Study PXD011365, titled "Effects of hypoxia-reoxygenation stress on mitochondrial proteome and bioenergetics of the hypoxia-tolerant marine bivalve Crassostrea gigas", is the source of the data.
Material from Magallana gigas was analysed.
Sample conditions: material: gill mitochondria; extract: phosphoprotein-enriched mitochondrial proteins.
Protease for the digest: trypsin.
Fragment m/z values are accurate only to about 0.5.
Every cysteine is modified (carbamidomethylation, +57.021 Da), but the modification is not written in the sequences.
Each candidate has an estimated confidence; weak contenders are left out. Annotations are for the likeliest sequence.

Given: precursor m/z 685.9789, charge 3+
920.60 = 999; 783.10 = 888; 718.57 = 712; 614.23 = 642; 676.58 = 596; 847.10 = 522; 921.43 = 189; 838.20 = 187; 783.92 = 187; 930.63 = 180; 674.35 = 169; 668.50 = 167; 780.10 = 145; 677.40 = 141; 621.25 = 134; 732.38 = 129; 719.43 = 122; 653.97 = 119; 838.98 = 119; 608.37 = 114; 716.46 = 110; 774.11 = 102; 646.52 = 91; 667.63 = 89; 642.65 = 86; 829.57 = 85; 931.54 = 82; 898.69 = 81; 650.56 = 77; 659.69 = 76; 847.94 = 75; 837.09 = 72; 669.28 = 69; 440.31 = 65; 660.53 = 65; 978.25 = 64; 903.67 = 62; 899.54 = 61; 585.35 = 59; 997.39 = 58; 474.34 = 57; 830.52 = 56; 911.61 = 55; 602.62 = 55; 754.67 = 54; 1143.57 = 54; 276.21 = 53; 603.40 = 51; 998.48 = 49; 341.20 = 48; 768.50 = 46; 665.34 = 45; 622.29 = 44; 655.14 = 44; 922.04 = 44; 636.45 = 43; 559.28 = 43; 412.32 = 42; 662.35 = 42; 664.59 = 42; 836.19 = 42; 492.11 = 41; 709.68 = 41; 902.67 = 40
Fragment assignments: 646.52 is y11 2+ | 718.57 is y13 2+ +GS | 783.10 is y14 2+ +E | 847.10 is y15 2+ +Q | 920.60 is y16 2+ +F | 614.23 is y16 3+ | 492.11 is b4 | 621.25 is b5 +E | 898.69 is b16 2+ | 622.29 is b5 M+1
Proposed sequence: TDFQEGSSETLYNSVHNK, very likely, 90%
Modified residues: none; Calculated mass: 2054.9181 Da; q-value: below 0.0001; From protein: Persulfide dioxygenase ETHE1, mitochondrial (CGI_10027775, K1PVX0); Protein positions: 152-169; Taxon: Magallana gigas; Observed mass: 2054.915 Da